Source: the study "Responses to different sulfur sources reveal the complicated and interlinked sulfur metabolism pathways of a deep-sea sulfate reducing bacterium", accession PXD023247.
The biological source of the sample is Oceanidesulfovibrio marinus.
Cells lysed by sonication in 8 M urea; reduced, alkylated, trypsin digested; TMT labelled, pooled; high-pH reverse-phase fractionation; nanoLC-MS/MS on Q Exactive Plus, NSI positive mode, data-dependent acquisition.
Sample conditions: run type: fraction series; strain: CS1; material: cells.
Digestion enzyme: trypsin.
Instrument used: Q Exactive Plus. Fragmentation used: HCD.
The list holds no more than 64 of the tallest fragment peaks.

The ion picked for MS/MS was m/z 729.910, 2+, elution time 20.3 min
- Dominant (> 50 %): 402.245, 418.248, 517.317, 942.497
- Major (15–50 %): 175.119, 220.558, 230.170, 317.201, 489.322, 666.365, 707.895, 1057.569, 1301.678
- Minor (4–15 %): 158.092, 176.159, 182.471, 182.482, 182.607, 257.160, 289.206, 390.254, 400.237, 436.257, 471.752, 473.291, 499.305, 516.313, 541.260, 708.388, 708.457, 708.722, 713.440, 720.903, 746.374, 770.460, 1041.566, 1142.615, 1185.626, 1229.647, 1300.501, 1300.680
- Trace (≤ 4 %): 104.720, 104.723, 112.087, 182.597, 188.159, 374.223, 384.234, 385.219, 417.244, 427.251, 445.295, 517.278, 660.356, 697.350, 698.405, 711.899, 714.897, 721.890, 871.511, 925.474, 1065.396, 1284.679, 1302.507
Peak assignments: 112.09 = immonium R-NH3, 158.09 = y1-NH3, 175.12 = y1, 230.17 = tag ion, 257.16 = y2-NH3, 289.21 = a1, 317.20 = b1, 384.23 = y3-H2O, 385.22 = y3-NH3, 390.25 = a2, 400.24 = b2-H2O, 402.25 = y3, 418.25 = b2, 471.75 = y9 2+, 489.32 = a3, 499.31 = b3-H2O, 517.32 = b3, 541.26 = PVGTAD internal, 713.44 = b5, 720.90 = parent-H2O 2+, 746.37 = y7, 770.46 = b6, 871.51 = b7, 925.47 = y9-NH3, 942.50 = y9, 1041.57 = y10, 1057.57 = b9, 1142.62 = y11, 1185.63 = b10
Rank 1: (tmt)-STVPVGTADQVR
Estimated confidence: 0.99
PTMs: a TMT 6/10/11-plex tag on the N-terminus; Matched intensity: 74%; Cleavages seen: 9 of 11; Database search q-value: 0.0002; Source protein: UDP-glucose 6-dehydrogenase (DQK91_06730, A0A6P1ZMD2); Organism: Oceanidesulfovibrio marinus; Residues whose order the peaks leave open: P4-V5, A8-D9